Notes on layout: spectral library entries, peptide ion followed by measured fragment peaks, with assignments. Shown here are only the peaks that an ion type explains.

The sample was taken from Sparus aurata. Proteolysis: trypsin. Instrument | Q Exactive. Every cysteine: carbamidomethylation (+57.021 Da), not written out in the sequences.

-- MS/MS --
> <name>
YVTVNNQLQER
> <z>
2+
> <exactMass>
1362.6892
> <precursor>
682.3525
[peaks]
101.071	6% [Imm-Q]
102.055	4% [Imm-E]
136.075	94% [Imm-Y]
173.127	33% [int. VT-CO]
175.118	19% [y1]
183.112	6% [int. VT-H2O]
201.122	18% [int. VT]
229.092	3% [int. NN]
235.143	100% [a2]
243.107	2% [int. NQ]
263.137	42% [b2]
304.160	9% [y2]
315.165	3% [int. TVN]
346.174	26% [b3-H2O]
357.149	3% [int. NNQ]
364.184	18% [b3]
414.206	2% [y3-H2O]
415.191	4% [y3-NH3]
432.217	14% [y3]
442.711	2% [y7-NH3++]
445.241	5% [b4-H2O]
545.301	19% [y4]
656.335	3% [y5-NH3]
673.359	11% [y5]
770.374	4% [y6-NH3]
787.401	24% [y6]
884.417	10% [y7-NH3]
901.443	76% [y7]
983.481	4% [y8-NH3]
1000.511	26% [y8]
1084.531	9% [y9-NH3]
1101.558	72% [y9]
1200.619	3% [y10]
Chance of being right: 0.99

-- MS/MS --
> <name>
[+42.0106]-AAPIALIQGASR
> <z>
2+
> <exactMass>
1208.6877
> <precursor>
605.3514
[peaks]
84.045	15% [Imm-Q-NH3]
86.097	100% [Imm-L/I]
101.071	11% [Imm-Q]
112.087	3% [Imm-R-NH3]
157.097	5% [a2]
158.091	3% [y1-NH3]
167.081	3% [b2-H2O]
175.118	23% [y1]
185.091	7% [b2]
254.149	4% [a3]
262.149	4% [y2]
282.144	17% [b3]
282.180	33% [int. API]
333.188	3% [y3]
353.216	6% [int. APIA]
367.233	5% [a4]
390.208	18% [y4]
395.228	14% [b4]
395.264	11% [int. PIAL]
466.265	16% [b5]
500.255	3% [y5-H2O]
501.238	5% [y5-NH3]
513.307	10% [y10++]
518.266	24% [y5]
631.350	36% [y6]
744.433	30% [y7]
815.469	59% [y8]
928.553	14% [y9]
1025.607	10% [y10]
Chance of being right: 0.99

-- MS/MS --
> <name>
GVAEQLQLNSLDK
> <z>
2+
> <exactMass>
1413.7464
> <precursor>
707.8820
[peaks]
101.071	23% [Imm-Q]
102.055	17% [Imm-E]
129.102	100% [a2]
130.086	20% [y1-NH3]
147.112	37% [y1]
157.097	33% [b2]
200.139	8% [a3]
228.133	26% [b3]
262.138	13% [y2]
329.143	13% [int. AEQ]
329.181	8% [a4]
357.175	8% [b4]
375.222	6% [y3]
462.254	9% [y4]
576.296	20% [y5]
689.378	19% [y6]
799.425	7% [y7-H2O]
800.410	12% [y7-NH3]
817.432	15% [y7]
930.523	20% [y8]
1041.547	9% [y9-NH3]
1058.589	11% [y9]
1187.613	8% [y10]
1258.659	11% [y11]
Chance of being right: 0.99